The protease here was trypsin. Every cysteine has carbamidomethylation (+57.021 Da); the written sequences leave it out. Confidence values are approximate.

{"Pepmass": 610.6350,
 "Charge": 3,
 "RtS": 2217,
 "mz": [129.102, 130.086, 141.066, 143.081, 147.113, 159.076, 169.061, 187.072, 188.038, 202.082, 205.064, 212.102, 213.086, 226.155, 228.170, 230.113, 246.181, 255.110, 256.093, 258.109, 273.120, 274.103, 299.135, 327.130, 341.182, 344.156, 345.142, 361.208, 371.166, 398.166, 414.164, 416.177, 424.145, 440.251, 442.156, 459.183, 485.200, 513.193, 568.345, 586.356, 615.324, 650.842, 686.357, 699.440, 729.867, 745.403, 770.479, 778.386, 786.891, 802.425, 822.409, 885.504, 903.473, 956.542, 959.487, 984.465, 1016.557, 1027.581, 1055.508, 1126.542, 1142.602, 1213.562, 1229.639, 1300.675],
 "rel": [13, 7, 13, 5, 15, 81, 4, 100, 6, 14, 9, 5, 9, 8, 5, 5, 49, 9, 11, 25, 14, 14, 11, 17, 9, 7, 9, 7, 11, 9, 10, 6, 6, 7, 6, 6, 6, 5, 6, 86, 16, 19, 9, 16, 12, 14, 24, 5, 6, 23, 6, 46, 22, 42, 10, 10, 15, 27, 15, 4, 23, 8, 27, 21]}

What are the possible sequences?
DAANSAASDAADALPKDVK
Estimated probability: 0.99
Close rivals: none in contention

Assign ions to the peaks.
147.113 is y1, 246.181 is y2, 361.208 is y3, 586.356 is y5, 699.440 is y6, 770.479 is y7, 885.504 is y8, 956.542 is y9, 1027.581 is y10, 1142.602 is y11, 1229.639 is y12, 615.324 is y12(2+), 1300.675 is y13, 650.842 is y13(2+), 686.357 is y14(2+), 786.891 is y16(2+), 822.409 is y17(2+), 187.072 is b2, 258.109 is b3, 459.183 is b5, 129.102 is y1-18, 130.086 is y1-17, 228.170 is y2-18, 568.345 is y5-18, 778.386 is y16-17(2+), 169.061 is b2-18, 442.156 is b5-17, 513.193 is b6-17, 159.076 is a2, 230.113 is a3, 143.081 is int AA, 202.082 is int NS, 226.155 is int PK, 255.110 is int ANS-18, 256.093 is int ASD-18, 273.120 is int ANS, 274.103 is int ASD, 341.182 is int PKD, 344.156 is int AANS, 345.142 is int AASD, 440.251 is int PKDV
Apparently also in the isolation window: GM(ox)LTGPVTCLR (2+), giving 205.064 is b2, 745.403 is y6, 802.425 is y7, 903.473 is y8, 1016.557 is y9